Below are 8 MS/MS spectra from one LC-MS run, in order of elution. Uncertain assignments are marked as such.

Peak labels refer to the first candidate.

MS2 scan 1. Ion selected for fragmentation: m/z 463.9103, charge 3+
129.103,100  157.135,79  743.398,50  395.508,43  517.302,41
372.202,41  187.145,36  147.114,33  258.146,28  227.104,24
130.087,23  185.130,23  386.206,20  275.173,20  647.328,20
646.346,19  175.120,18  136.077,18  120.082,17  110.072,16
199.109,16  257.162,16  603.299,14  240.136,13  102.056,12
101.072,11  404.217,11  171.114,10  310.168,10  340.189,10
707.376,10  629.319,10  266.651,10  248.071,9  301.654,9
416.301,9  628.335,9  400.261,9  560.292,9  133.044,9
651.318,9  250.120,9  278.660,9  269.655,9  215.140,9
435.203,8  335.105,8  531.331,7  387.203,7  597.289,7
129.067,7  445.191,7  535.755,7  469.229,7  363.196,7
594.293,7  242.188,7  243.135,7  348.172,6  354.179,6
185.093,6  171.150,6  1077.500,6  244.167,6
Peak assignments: 101.072 = immonium Q; 102.056 = immonium E; 129.103 = y1-H2O; 130.087 = y1-NH3; 133.044 = immonium C(cam); 147.114 = y1; 157.135 = a2; 185.093 = int(SP); 185.130 = b2; 199.109 = int(PE-CO); 215.140 = int(EL-CO); 227.104 = int(PE); 242.188 = int(LK); 243.135 = int(EL); 248.071 = int(SC[+57.0215]); 257.162 = y2-H2O; 258.146 = y2-NH3; 275.173 = y2; 335.105 = int(SC[+57.0215]S); 340.189 = int(PEL); 363.196 = y6-H2O^2; 372.202 = y6^2; 386.206 = y3-H2O; 400.261 = b4; 404.217 = y3; 517.302 = y4; 560.292 = b5; 594.293 = y10-H2O^2; 597.289 = int(PELQ[+0.9840]Q); 603.299 = y10^2; 628.335 = y5-H2O; 646.346 = y5; 647.328 = b6; 743.398 = y6; 1077.500 = y9
Candidate: ALKSC[+57.0215]SPELQ[+0.9840]QK
P(correct): 0.99
Observed mass: 1388.709 Da

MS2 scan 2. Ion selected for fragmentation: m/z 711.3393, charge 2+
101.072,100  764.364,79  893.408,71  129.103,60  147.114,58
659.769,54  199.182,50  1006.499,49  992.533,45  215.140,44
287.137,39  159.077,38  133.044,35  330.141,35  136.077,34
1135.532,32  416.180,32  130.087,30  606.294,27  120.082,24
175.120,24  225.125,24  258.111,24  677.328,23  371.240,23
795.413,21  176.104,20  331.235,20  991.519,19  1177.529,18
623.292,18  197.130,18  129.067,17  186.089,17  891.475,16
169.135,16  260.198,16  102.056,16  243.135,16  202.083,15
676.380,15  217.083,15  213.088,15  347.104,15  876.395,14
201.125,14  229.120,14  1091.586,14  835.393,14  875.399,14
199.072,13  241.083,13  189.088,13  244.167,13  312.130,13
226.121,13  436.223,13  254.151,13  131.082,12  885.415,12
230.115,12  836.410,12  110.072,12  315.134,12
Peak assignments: 101.072 = immonium Q; 102.056 = immonium E; 129.103 = y1-H2O; 130.087 = y1-NH3; 131.082 = a2; 133.044 = immonium C(cam); 147.114 = y1; 159.077 = b2; 260.198 = y2; 287.137 = b3; 315.134 = int(GQE); 331.235 = y3; 347.104 = int(AC[+57.0215]D); 416.180 = b4; 606.294 = y5; 623.292 = y11-H2O^2; 677.328 = y6; 764.364 = y7; 875.399 = y8-H2O; 876.395 = y8-H2O 13C; 893.408 = y8; 1006.499 = y9; 1135.532 = y10
Candidate: TGQELQ[+0.9840]SAC[+57.0215]DALK
P(correct): 0.99
Observed mass: 1420.664 Da

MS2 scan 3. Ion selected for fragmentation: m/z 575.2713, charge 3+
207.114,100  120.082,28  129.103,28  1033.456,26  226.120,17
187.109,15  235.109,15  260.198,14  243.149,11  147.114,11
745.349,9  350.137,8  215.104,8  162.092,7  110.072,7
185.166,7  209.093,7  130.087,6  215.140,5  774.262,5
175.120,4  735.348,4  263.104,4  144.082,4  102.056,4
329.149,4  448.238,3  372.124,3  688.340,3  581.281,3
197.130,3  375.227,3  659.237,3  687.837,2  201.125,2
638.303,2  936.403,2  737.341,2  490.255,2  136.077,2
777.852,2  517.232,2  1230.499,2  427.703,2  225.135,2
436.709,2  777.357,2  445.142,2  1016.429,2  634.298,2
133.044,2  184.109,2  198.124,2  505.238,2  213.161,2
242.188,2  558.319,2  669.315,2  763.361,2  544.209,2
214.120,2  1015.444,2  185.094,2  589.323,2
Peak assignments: 102.056 = immonium E; 120.082 = immonium F; 129.103 = y1-H2O; 130.087 = y1-NH3; 133.044 = immonium C(cam); 147.114 = y1; 187.109 = int(DV-CO); 207.114 = a2; 215.104 = int(DV); 235.109 = b2; 242.188 = y2-H2O; 260.198 = y2; 263.104 = int(FD); 350.137 = b3; 375.227 = y3; 490.255 = y4; 589.323 = y5; 638.303 = y11^2; 687.837 = y12^2; 688.340 = y12^2 13C; 745.349 = y13^2; 1015.444 = y9-NH3
Candidate: SFDVN[+0.9840]KPGC[+57.0215]EVDDLK
P(correct): 0.99
Observed mass: 1722.792 Da

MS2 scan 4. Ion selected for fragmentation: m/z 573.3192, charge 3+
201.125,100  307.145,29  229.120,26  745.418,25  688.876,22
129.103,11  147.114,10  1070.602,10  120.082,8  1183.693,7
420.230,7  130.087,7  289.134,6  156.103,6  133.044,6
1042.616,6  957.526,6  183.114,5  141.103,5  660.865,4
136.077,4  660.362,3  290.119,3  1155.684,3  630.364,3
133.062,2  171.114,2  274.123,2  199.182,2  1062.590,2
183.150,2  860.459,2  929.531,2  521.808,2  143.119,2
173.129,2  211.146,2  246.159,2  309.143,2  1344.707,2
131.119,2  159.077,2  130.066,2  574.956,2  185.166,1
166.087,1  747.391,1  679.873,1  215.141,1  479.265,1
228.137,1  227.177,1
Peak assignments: 120.082 = immonium F; 129.103 = y1-H2O; 130.087 = y1-NH3; 133.044 = immonium C(cam); 143.119 = int(LG-CO); 147.114 = y1; 159.077 = int(GT); 171.114 = int(LG); 183.150 = int(PI-CO); 199.182 = int(IL-CO); 201.125 = a2; 211.146 = int(PI); 227.177 = int(IL); 228.137 = int(LGG); 229.120 = b2; 274.123 = int(IC[+57.0215]); 289.134 = y2-H2O; 290.119 = y2-NH3; 307.145 = y2; 420.230 = y3; 630.364 = y5; 660.362 = y11^2; 660.865 = y11^2 13C; 679.873 = y12-H2O^2; 688.876 = y12^2; 745.418 = y13^2; 1062.590 = y8
Candidate: N[+0.9840]ILGGTVFREPIIC[+57.0215]K
P(correct): 0.99
Observed mass: 1716.936 Da

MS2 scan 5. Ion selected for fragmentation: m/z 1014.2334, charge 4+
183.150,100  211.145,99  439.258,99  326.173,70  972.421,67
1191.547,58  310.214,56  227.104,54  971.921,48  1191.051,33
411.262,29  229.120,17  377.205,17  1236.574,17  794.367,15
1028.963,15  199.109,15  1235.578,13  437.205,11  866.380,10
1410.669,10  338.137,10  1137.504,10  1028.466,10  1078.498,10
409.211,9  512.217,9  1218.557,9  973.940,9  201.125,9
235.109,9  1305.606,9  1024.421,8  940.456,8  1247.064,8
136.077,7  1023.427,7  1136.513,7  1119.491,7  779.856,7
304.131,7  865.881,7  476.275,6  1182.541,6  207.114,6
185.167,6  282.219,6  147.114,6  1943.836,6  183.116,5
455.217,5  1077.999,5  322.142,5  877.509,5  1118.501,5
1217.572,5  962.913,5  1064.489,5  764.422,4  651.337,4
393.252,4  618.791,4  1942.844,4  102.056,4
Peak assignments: 102.056 = immonium E; 136.077 = immonium Y; 147.114 = y1; 207.114 = a2; 235.109 = b2; 304.131 = b3-H2O; 310.214 = int(LVP); 322.142 = b3; 326.173 = int(VEP); 377.205 = y3; 439.258 = int(PIVE); 455.217 = y7-H2O^2; 476.275 = y4; 651.337 = int(PEVIPD); 779.856 = y12^2; 794.367 = y20^3; 865.881 = y14^2; 866.380 = y14^2 13C; 940.456 = y24^3; 962.913 = y16-H2O^2; 971.921 = y16^2; 972.421 = y16^2 13C; 1023.427 = b9; 1028.466 = y17^2; 1028.963 = y17^2 13C; 1064.489 = y8; 1077.999 = y18^2; 1078.498 = y18^2 13C; 1118.501 = b10-H2O; 1119.491 = b10-NH3; 1136.513 = b10; 1182.541 = y20-NH3^2; 1191.051 = y20^2; 1191.547 = y20^2 13C; 1217.572 = b11-H2O; 1218.557 = b11-NH3; 1235.578 = b11; 1236.574 = b11 13C; 1247.064 = y21-NH3^2; 1942.844 = y16; 1943.836 = y16 13C
Candidate: YASIC[+57.0215]QQN[+0.9840]GLVPIVEPEVIPDGDHDLEHC[+57.0215]QYVTEK
P(correct): 0.55
Also possible: YASIC[+57.0215]Q[+0.9840]QNGLVPIVEPEVIPDGDHDLEHC[+57.0215]QYVTEK [0.15]; YASIC[+57.0215]QQ[+0.9840]NGLVPIVEPEVIPDGDHDLEHC[+57.0215]QYVTEK [0.15]
Observed mass: 4052.904 Da

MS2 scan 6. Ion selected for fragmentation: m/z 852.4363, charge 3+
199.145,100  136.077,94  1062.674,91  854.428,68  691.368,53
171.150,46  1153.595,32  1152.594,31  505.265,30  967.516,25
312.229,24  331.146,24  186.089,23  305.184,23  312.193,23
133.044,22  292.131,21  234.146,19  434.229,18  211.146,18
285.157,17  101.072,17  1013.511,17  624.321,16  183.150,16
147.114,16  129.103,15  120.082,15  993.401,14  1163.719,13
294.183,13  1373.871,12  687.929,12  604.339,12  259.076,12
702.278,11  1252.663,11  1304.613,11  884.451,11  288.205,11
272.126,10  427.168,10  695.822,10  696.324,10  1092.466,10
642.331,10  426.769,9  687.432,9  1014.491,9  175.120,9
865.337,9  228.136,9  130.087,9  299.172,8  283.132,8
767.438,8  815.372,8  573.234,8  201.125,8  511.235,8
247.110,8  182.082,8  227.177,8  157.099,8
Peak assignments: 101.072 = immonium Q; 129.103 = y1-H2O; 130.087 = y1-NH3; 133.044 = immonium C(cam); 136.077 = immonium Y; 147.114 = y1; 157.099 = int(VG); 171.150 = a2; 183.150 = int(LP-CO); 186.089 = int(GQ); 199.145 = b2; 211.146 = int(LP); 228.136 = int(QV); 234.146 = y2; 272.126 = int(AEA); 285.157 = int(QVG); 292.131 = int(YQ); 299.172 = int(GQL); 305.184 = y3; 312.229 = b3; 434.229 = y4; 505.265 = y5; 573.234 = int(PC[+57.0215]SVQ[+0.9840]); 604.339 = y6; 691.368 = y7; 702.278 = int(PC[+57.0215]SVQ[+0.9840]E); 854.428 = y8; 884.451 = b8; 967.516 = y9; 1013.511 = b9; 1152.594 = y11; 1153.595 = y11 13C; 1304.613 = b11
Candidate: VVLPC[+57.0215]SVQ[+0.9840]EYQVGQLYSVAEASK
P(correct): 0.95
Observed mass: 2554.287 Da

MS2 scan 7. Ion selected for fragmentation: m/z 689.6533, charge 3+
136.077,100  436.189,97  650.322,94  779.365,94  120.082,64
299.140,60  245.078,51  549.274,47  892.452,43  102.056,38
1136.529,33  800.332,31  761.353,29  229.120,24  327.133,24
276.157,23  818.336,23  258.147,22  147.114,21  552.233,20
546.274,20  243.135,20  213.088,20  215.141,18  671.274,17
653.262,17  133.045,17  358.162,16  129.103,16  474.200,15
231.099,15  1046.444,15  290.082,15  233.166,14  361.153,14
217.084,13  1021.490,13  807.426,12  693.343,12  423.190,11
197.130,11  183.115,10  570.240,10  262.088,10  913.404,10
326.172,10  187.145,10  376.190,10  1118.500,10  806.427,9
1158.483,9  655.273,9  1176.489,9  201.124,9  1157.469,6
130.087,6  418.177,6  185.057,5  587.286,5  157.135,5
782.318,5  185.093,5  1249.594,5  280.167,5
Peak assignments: 102.056 = immonium E; 120.082 = immonium F; 129.103 = y1-H2O; 130.087 = y1-NH3; 133.045 = immonium C(cam); 136.077 = immonium Y; 147.114 = y1; 187.145 = int(TL-CO); 197.130 = int(TL-H2O); 201.124 = int(ID-CO); 213.088 = int(TE-H2O); 215.141 = int(TL); 217.084 = int(DE-CO); 229.120 = int(ID); 231.099 = int(TE); 243.135 = int(EL); 245.078 = int(DE); 258.147 = y2-H2O; 262.088 = int(C[+57.0215]Q[+0.9840]-CO); 276.157 = y2; 290.082 = int(C[+57.0215]Q[+0.9840]); 299.140 = a2; 327.133 = b2; 358.162 = int(IDE); 376.190 = int(FID); 418.177 = y3-H2O; 436.189 = y3; 549.274 = y4; 650.322 = y5; 653.262 = b6-H2O; 671.274 = b6; 761.353 = y6-H2O; 779.365 = y6; 800.332 = b7-H2O; 818.336 = b7; 892.452 = y7; 913.404 = b8-H2O; 1021.490 = y8; 1046.444 = b9; 1118.500 = y9-H2O; 1136.529 = y9; 1157.469 = b10-H2O; 1249.594 = y10
Candidate: YYGGTEFIDELETLC[+57.0215]Q[+0.9840]K
P(correct): 0.99
Observed mass: 2065.938 Da

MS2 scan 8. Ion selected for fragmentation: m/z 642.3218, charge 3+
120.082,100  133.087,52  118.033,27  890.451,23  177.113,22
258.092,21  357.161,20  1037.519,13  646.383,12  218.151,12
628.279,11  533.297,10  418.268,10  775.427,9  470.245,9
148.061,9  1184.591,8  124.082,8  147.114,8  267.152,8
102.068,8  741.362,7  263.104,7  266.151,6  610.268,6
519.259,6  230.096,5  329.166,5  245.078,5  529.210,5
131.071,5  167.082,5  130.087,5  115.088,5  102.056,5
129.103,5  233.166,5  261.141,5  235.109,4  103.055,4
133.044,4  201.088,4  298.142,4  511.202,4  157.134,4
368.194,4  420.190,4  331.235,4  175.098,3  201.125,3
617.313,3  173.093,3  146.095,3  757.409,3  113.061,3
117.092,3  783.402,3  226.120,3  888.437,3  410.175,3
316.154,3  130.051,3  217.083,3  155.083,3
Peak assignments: 102.056 = a1; 120.082 = immonium F; 129.103 = y1-H2O; 130.087 = y1-NH3; 133.044 = immonium C(cam); 147.114 = y1; 173.093 = a2; 201.088 = b2; 201.125 = y2-NH3; 217.083 = int(DE-CO); 218.151 = y2; 230.096 = int(PC[+57.0215]-CO); 235.109 = int(FD-CO); 245.078 = int(DE); 258.092 = int(PC[+57.0215]); 263.104 = int(FD); 267.152 = y5^2; 298.142 = int(LDS-H2O); 316.154 = int(LDS); 331.235 = y3; 357.161 = int(PC[+57.0215]V); 410.175 = int(FFD); 418.268 = y4; 470.245 = int(PC[+57.0215]VL); 511.202 = b5-H2O; 519.259 = y9^2; 529.210 = b5; 533.297 = y5; 610.268 = b6-H2O; 617.313 = int(PC[+57.0215]VLF); 628.279 = b6; 646.383 = y6; 741.362 = b7; 757.409 = y7-H2O; 775.427 = y7; 888.437 = b8; 890.451 = y8; 1037.519 = y9; 1184.591 = y10
Candidate: Q[+0.9840]AAPC[+57.0215]VLFFDELDSIAK
P(correct): 0.99
Observed mass: 1923.944 Da

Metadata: Source species: Homo sapiens. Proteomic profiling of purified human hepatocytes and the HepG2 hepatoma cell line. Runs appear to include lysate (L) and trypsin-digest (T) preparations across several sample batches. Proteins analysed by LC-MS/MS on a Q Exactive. Conditions of this sample: method: Q Exactive, LC-MS/MS. The digesting enzyme was trypsin. Fragmentation = HCD.